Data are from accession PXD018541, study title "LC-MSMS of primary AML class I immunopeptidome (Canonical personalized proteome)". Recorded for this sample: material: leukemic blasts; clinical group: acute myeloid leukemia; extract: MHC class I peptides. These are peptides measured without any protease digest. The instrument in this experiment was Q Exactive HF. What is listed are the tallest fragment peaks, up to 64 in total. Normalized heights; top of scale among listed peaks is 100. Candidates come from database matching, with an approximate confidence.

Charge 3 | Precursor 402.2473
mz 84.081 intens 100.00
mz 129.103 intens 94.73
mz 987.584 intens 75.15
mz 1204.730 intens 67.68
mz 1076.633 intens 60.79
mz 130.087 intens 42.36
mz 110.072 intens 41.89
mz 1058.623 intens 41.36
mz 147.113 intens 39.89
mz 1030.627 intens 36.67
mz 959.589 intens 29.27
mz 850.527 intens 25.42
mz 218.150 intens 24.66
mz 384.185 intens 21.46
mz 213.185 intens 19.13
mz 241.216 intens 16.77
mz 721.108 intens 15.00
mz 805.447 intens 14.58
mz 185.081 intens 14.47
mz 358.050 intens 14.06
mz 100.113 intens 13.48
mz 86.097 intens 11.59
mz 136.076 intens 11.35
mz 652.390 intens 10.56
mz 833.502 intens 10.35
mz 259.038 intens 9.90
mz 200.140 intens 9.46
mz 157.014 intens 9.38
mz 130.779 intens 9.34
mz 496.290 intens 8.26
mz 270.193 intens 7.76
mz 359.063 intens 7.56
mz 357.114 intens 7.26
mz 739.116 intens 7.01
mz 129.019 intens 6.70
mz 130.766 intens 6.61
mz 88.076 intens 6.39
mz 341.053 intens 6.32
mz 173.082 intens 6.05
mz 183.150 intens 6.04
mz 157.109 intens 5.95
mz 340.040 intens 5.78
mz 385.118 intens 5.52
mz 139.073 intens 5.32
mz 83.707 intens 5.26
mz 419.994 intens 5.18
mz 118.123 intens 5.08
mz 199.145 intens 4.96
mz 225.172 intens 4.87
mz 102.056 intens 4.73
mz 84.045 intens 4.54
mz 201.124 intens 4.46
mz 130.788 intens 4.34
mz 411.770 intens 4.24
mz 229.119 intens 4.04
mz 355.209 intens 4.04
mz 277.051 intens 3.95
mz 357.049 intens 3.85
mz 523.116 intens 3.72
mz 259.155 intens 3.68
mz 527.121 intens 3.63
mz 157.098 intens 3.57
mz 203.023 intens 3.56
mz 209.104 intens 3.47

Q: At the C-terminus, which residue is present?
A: Lysine [K].

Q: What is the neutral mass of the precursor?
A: 1203.720 Da, obtained as 3 × (m/z − 1.00728).

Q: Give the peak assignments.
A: y(1) at 147.113, y(2) at 218.150, y(3) at 355.209, b(2) at 270.193, b(4) at 496.290, b(5) at 652.390, b(7) at 850.527, b(8) at 987.584, b(9) at 1058.623, y(1)-H2O at 129.103, y(1)-NH3 at 130.087, y(2)-H2O at 200.140, y(2)-NH3 at 201.124, b(7)-NH3 at 833.502, a(8) at 959.589, a(9) at 1030.627, precursor at 1204.730, imm E-H2O at 84.045, imm K-NH3 at 84.081, imm L/I at 86.097, imm E at 102.056, imm H at 110.072

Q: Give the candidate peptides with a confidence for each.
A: RIPERVVHAK 99%

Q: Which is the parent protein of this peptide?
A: Catalase (CAT, P04040), residues 68 to 77 (shared; other genes: 1).

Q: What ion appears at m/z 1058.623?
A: m/z 1058.623, ion b(9), the first 9 residues (RIPERVVHA), charge 1+.

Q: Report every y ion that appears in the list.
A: y1, y2 and y3.